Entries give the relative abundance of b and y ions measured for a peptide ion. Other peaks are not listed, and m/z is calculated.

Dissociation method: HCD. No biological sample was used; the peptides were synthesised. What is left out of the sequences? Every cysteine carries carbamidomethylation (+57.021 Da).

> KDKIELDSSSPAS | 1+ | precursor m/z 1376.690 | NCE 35
244.129 | 27.00 b2; 274.140 | 33.01 y3; 361.172 | 9.00 y4; 372.224 | 32.01 b3; 485.308 | 36.01 b4
535.236 | 2.00 y6; 614.351 | 58.01 b5; 650.263 | 1.00 y7; 727.435 | 71.00 b6; 763.347 | 4.00 y8
842.462 | 98.00 b7; 892.389 | 4.00 y9; 929.494 | 41.99 b8; 1005.474 | 2.00 y10; 1016.526 | 43.99 b9
1103.558 | 100.00 b10; 1133.568 | 9.00 y11; 1200.611 | 4.00 b11; 1248.595 | 3.00 y12; 1271.648 | 23.00 b12

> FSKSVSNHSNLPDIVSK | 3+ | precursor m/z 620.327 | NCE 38
147.113 | 34.01 y1; 234.145 | 100.00 y2; 235.108 | 10.00 b2; 333.213 | 32.01 y3; 363.203 | 5.00 b3
444.222 | 4.00 b8++; 446.297 | 22.00 y4; 450.235 | 9.00 b4; 487.738 | 5.00 b9++; 544.760 | 14.00 b10++
549.303 | 2.00 b5; 555.301 | 7.00 y10++; 561.324 | 5.00 y5; 601.302 | 14.00 b11++; 655.839 | 2.00 y12++
658.377 | 48.00 y6; 705.373 | 4.00 y13++; 707.341 | 17.00 b13++; 748.889 | 9.00 y14++; 750.378 | 10.00 b7
771.461 | 8.00 y7; 885.504 | 10.00 y8; 887.437 | 2.00 b8; 972.536 | 16.00 y9; 1088.512 | 4.00 b10
1201.596 | 6.00 b11

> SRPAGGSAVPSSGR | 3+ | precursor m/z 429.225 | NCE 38
175.119 | 8.00 y1; 232.140 | 2.00 y2; 244.140 | 6.00 b2; 252.132 | 18.01 y5++; 319.172 | 9.00 y3
342.675 | 1.00 b8++; 406.204 | 34.01 y4; 412.230 | 2.00 b4; 473.241 | 1.00 y11++; 503.257 | 100.00 y5
526.273 | 4.00 b6; 602.326 | 3.00 y6; 613.305 | 20.00 b7; 684.342 | 42.99 b8; 783.411 | 3.00 b9

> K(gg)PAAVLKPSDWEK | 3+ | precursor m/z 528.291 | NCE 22
147.113 | 11.00 y1; 276.155 | 2.00 y2; 340.198 | 4.00 b2; 347.716 | 1.00 b6++; 381.177 | 43.99 y6++
411.763 | 9.00 b7++; 445.224 | 9.00 y7++; 460.290 | 3.00 b8++; 462.235 | 25.00 y3; 482.272 | 5.00 b4
501.766 | 3.00 y8++; 551.301 | 4.00 y9++; 561.319 | 31.01 b10++; 581.341 | 27.00 b5; 586.819 | 4.00 y10++
622.338 | 13.00 y11++; 654.359 | 6.00 b11++; 664.294 | 3.00 y5; 670.864 | 42.99 y12++; 694.425 | 79.00 b6
718.880 | 27.00 b12++; 761.346 | 100.00 y6; 822.520 | 13.00 b7; 889.441 | 5.00 y7

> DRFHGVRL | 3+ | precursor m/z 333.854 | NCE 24
272.135 | 16.00 b2; 278.635 | 52.98 b4++; 288.203 | 6.00 y2; 291.180 | 17.00 y5++; 307.146 | 9.00 b5++
364.714 | 5.00 y6++; 387.271 | 12.00 y3; 419.204 | 16.00 b3; 444.293 | 100.00 y4; 556.263 | 1.00 b4
581.352 | 2.00 y5

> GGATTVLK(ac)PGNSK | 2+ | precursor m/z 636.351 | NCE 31
147.113 | 1.00 y1; 186.087 | 6.00 b3; 234.145 | 3.00 y2; 287.135 | 7.00 b4; 348.188 | 2.00 y3
388.183 | 3.00 b5; 393.229 | 2.00 y7++; 405.209 | 3.00 y4; 442.764 | 1.00 y8++; 487.251 | 3.00 b6
502.262 | 100.00 y5; 600.335 | 2.00 b7; 672.367 | 29.00 y6; 770.441 | 1.00 b8; 785.452 | 37.01 y7
884.520 | 18.01 y8; 985.568 | 14.00 y9; 1086.615 | 2.00 y10

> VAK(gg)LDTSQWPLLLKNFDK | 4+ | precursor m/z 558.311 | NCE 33
147.113 | 14.00 y1; 171.113 | 21.00 b2; 262.140 | 7.00 y2; 321.184 | 3.00 b5++; 326.177 | 2.00 y5++
363.222 | 4.00 y9+++; 371.708 | 3.00 b6++; 382.719 | 2.00 y6++; 409.208 | 5.00 y3; 413.251 | 17.00 b3
415.224 | 2.00 b7++; 425.248 | 2.00 y10+++; 439.261 | 8.00 y7++; 479.254 | 2.00 b8++; 495.803 | 7.00 y8++
523.251 | 17.00 y4; 526.335 | 7.00 b4; 544.329 | 100.00 y9++; 572.293 | 7.00 b9++; 637.369 | 62.99 y10++
641.362 | 9.00 b5; 651.346 | 25.00 y5; 687.377 | 7.00 y16+++; 701.398 | 6.00 y11++; 711.056 | 2.00 y17+++
742.409 | 10.00 b6; 744.914 | 10.00 y12++; 764.430 | 34.01 y6; 795.438 | 8.00 y13++; 829.441 | 6.00 b7
852.951 | 9.00 y14++; 877.514 | 36.01 y7; 909.493 | 12.00 y15++; 957.500 | 8.00 b8; 990.598 | 18.01 y8
1087.651 | 68.02 y9; 1273.730 | 6.00 y10

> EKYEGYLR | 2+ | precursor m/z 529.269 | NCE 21
175.119 | 10.21 y1; 258.145 | 14.28 b2; 288.203 | 7.14 y2; 400.701 | 3.06 y6++; 421.208 | 19.38 b3
451.266 | 5.10 y3; 464.748 | 38.77 y7++; 508.288 | 42.85 y4; 550.251 | 9.19 b4; 637.330 | 38.77 y5
800.394 | 100.00 y6; 883.420 | 2.04 b7

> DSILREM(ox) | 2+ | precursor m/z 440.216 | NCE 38
166.053 | 23.00 y1; 203.066 | 15.00 b2; 295.096 | 3.00 y2; 316.150 | 2.00 b3; 339.186 | 2.00 y5++
451.197 | 30.00 y3; 564.281 | 100.00 y4; 585.336 | 4.00 b5; 677.365 | 21.00 y5; 764.397 | 2.00 y6

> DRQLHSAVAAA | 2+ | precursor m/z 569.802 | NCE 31
161.092 | 7.00 y2; 232.129 | 4.00 y3; 325.672 | 11.00 b5++; 331.198 | 1.00 y4; 369.188 | 36.01 b6++
404.707 | 100.00 b7++; 454.241 | 96.00 b8++; 489.759 | 81.98 b9++; 513.278 | 5.00 b4; 525.278 | 21.00 b10++
650.337 | 12.00 b5; 737.369 | 3.00 b6; 808.406 | 10.00 b7; 907.474 | 8.00 b8; 978.512 | 5.00 b9

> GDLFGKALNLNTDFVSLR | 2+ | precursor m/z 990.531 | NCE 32
173.056 | 2.00 b2; 175.119 | 25.00 y1; 286.140 | 85.01 b3; 288.203 | 6.00 y2; 375.235 | 29.00 y3
433.208 | 16.00 b4; 474.303 | 10.00 y4; 490.230 | 16.00 b5; 618.325 | 11.00 b6; 621.372 | 62.99 y5
689.362 | 47.00 b7; 736.399 | 13.00 y6; 745.920 | 18.99 y13++; 774.431 | 27.00 y14++; 802.446 | 18.99 b8
837.446 | 18.99 y7; 847.965 | 11.00 y15++; 904.507 | 11.00 y16++; 916.489 | 6.00 b9; 951.489 | 52.98 y8
1029.573 | 5.00 b10; 1064.573 | 40.99 y9; 1143.616 | 2.00 b11; 1178.616 | 77.98 y10; 1244.663 | 1.00 b12
1291.700 | 71.00 y11; 1359.690 | 4.00 b13; 1362.738 | 100.00 y12; 1490.833 | 9.00 y13; 1547.854 | 27.00 y14
1694.922 | 3.00 y15

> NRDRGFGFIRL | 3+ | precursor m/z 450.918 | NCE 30
132.102 | 63.43 y1; 271.151 | 12.90 b2; 271.643 | 53.76 b4++; 274.681 | 8.60 y4++; 288.203 | 30.10 y2
300.154 | 12.90 b5++; 376.726 | 6.45 y6++; 386.178 | 55.91 b3; 401.287 | 75.29 y3; 402.199 | 38.72 b7++
475.733 | 76.37 b8++; 483.288 | 40.87 y8++; 532.275 | 41.94 b9++; 540.801 | 43.02 y9++; 542.279 | 12.90 b4
548.355 | 37.65 y4; 605.377 | 100.00 y5; 610.326 | 16.13 b10++; 752.445 | 10.75 y6; 809.467 | 18.27 y7

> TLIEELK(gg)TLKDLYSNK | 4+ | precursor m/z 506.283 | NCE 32
147.113 | 11.00 y1; 215.139 | 100.00 b2; 261.156 | 16.00 y2; 328.223 | 6.00 b3; 348.188 | 30.00 y3
434.232 | 11.00 y7++; 441.914 | 1.00 y10+++; 457.266 | 9.00 b4; 479.608 | 2.00 y11+++; 490.774 | 4.00 y8++
511.251 | 33.01 y4; 541.298 | 31.01 y9++; 565.637 | 7.00 y13+++; 586.308 | 8.00 b5; 603.332 | 17.00 y14+++
624.335 | 16.00 y5; 662.367 | 37.01 y10++; 699.392 | 4.00 b6; 718.909 | 29.00 y11++; 739.362 | 26.00 y6
783.430 | 71.00 y12++; 847.952 | 91.99 y13++; 867.457 | 18.99 y7; 904.494 | 6.00 y14++; 980.541 | 7.00 y8
1081.589 | 11.00 y9

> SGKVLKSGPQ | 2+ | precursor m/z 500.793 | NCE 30
145.061 | 4.00 b2; 147.076 | 64.99 y1; 244.129 | 91.02 y2; 273.156 | 31.01 b3; 301.151 | 11.00 y3
372.224 | 60.01 b4; 388.183 | 25.00 y4; 428.766 | 35.01 y8++; 457.277 | 12.00 y9++; 485.308 | 24.00 b5
516.278 | 37.99 y5; 629.362 | 100.00 y6; 728.430 | 83.98 y7